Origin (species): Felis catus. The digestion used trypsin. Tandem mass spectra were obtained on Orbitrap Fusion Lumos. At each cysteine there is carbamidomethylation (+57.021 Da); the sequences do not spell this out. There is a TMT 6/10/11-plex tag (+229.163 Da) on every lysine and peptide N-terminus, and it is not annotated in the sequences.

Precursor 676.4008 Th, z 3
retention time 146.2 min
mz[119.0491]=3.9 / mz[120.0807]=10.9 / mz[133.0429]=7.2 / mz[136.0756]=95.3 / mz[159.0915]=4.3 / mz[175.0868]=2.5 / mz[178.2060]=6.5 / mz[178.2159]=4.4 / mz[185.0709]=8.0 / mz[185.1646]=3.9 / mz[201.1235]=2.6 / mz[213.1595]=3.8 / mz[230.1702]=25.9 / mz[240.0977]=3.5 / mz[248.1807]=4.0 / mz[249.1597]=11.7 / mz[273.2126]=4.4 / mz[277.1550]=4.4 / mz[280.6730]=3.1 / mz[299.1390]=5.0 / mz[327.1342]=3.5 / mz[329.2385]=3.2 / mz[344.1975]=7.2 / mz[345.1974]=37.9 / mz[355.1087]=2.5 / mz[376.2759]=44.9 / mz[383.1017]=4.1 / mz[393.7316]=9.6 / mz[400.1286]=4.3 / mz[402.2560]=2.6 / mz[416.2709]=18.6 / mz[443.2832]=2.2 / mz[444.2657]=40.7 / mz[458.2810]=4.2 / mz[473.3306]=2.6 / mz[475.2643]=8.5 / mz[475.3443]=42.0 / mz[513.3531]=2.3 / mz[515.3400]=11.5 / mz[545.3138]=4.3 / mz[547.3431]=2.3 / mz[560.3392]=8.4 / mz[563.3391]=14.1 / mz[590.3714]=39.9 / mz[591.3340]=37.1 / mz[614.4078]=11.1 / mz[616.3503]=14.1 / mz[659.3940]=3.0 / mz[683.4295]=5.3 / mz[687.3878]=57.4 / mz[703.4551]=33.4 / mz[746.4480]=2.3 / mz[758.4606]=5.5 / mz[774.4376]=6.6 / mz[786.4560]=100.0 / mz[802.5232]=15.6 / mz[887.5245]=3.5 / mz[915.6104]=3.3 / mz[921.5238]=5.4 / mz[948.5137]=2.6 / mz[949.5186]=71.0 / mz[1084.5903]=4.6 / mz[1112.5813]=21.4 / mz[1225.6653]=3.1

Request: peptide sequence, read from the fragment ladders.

Precursor m/z = 676.4008, charge = 3+, neutral mass = 2026.181 Da.

y series (read from the C-terminus; start 19.018, water plus a proton):
y1 376.2759: +357.2581 = K(+229.16)
y2 475.3443: +99.0684 = V
y3 590.3714: +115.0271 = D
y4 703.4551: +113.0837 = L/I
y5 802.5232: +99.0681 = V
y6 915.6104: +113.0872 = L/I
Whole peptide (MH+) minus the last y ion: 1111.58 = a gap of unknown composition

From a start of one proton (1.007), the b ions read from the N-terminal end:
b1 329.2385: +328.2312 = V with the terminal +229.16
b2 458.2810: +129.0425 = E
b3 545.3138: +87.0328 = S
b4 616.3503: +71.0365 = A
b5 687.3878: +71.0375 = A
b6 786.4560: +99.0682 = V
b7 949.5186: +163.0626 = Y
b8 1112.5813: +163.0627 = Y
b9 1225.6653: +113.0840 = L/I

VESAAVYYLVLDVK, calculated mass 2026.176 Da, is the peptide that was matched. These steps cannot tell L from I.

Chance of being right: 99%
Interpreted peaks: 376.2759 y1 | 475.3443 y2 | 590.3714 y3 | 703.4551 y4 | 802.5232 y5 | 915.6104 y6 | 329.2385 b1 | 458.2810 b2 | 545.3138 b3 | 616.3503 b4 | 687.3878 b5 | 786.4560 b6 | 949.5186 b7 | 1112.5813 b8 | 1225.6653 b9 | 659.3940 a5 | 758.4606 a6 | 921.5238 a7 | 1084.5903 a8 | 185.1646 int(LV-CO) | 213.1595 int(LV) | 249.1597 int(YL-CO) | 277.1550 int(YL) | 299.1390 int(YY-CO) | 327.1342 int(YY) | 136.0756 imm Y | 230.1702 whole tag